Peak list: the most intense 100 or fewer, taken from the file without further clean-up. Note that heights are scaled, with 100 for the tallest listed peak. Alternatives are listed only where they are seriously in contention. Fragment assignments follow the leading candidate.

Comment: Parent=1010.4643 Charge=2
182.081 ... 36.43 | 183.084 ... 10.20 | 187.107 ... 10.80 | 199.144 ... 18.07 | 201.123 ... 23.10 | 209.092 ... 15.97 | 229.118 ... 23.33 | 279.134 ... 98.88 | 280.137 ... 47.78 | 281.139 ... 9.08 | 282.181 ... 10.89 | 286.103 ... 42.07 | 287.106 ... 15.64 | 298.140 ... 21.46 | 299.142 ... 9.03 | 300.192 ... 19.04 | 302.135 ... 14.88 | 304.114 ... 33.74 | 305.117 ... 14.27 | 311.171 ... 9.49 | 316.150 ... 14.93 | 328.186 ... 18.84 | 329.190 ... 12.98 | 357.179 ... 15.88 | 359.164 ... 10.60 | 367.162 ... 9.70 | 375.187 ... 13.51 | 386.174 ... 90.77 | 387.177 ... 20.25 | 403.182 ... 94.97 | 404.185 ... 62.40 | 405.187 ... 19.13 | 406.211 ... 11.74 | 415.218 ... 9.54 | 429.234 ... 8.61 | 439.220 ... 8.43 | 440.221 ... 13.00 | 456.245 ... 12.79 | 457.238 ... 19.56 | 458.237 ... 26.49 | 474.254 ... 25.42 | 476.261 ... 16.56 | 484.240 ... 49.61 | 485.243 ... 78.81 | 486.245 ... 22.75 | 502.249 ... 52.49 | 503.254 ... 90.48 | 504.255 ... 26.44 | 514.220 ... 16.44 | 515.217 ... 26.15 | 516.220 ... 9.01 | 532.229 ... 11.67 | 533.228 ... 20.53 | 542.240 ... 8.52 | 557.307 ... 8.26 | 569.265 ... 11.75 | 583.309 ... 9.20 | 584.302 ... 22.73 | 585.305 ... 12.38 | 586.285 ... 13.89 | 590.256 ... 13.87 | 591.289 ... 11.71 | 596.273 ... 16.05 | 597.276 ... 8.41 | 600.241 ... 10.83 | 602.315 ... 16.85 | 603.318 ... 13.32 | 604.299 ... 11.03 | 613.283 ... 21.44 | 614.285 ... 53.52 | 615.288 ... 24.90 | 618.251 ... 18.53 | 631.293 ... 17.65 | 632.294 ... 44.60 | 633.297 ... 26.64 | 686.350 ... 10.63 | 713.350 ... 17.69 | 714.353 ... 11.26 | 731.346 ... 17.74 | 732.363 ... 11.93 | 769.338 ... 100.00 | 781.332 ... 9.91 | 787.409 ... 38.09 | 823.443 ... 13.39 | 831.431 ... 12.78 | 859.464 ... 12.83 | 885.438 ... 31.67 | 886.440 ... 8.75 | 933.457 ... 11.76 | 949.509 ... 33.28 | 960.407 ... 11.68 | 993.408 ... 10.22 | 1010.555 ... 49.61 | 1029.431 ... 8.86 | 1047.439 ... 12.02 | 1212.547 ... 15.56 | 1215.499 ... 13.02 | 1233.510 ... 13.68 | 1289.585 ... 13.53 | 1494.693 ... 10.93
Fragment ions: 406.21 -> y_3; 591.29 -> y_5; 787.41 -> y_7; 1289.59 -> y_11; 618.25 -> b_5; 731.35 -> b_6; 1047.44 -> b_9; 1233.51 -> b_10; 600.24 -> b_5-18; 1029.43 -> b_9-18; 515.22 -> b_9-18^2; 1215.50 -> b_10-18; 590.26 -> a_5
Peptide: TEYSHISD(cam)GWPVNAC(cam)VK, 40%

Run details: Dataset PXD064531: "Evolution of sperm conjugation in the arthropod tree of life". Recorded for this sample: organism: Cuerna striata; material: spermatostyles (pooled from several males); extract: SDS-PAGE gel slice, in-gel tryptic digest; fraction: gel slice 3. The protein sample was treated with trypsin for digestion. Instrument used: Orbitrap Fusion Lumos.